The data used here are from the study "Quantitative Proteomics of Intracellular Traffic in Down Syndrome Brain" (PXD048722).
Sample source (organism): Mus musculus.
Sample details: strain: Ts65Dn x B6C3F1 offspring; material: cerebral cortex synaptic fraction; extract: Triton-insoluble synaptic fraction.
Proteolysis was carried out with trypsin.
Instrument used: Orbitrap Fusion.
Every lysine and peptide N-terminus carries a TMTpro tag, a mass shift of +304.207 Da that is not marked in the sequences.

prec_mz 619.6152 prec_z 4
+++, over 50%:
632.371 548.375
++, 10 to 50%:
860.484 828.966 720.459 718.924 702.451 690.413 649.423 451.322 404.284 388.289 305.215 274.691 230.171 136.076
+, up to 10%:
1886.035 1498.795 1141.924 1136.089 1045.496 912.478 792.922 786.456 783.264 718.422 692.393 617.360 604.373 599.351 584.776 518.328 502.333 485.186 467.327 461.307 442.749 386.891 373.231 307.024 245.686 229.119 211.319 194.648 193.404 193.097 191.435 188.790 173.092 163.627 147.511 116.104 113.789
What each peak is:
136.076  Imm-Y
173.092  int. AT
229.119  int. LD
274.691  y2 2+
305.215  whole tag
404.284  b1
451.322  y1
461.307  b2
518.328  b3
548.375  y2
604.373  a4
632.371  b4
649.423  y3
690.413  b8 2+
692.393  int. DSKG
702.451  y4-H2O
718.924  b9 2+
720.459  y4
828.966  b11 2+
860.484  b6
Interpretation: VGGNLDSKGYGVATPK, near certain, 99%
PTMs: only the fixed ones
Chemical formula: C92[13C]21H186N22[15N]6O32
Theoretical neutral mass: 2474.4315 Da
Error: +0.1 ppm
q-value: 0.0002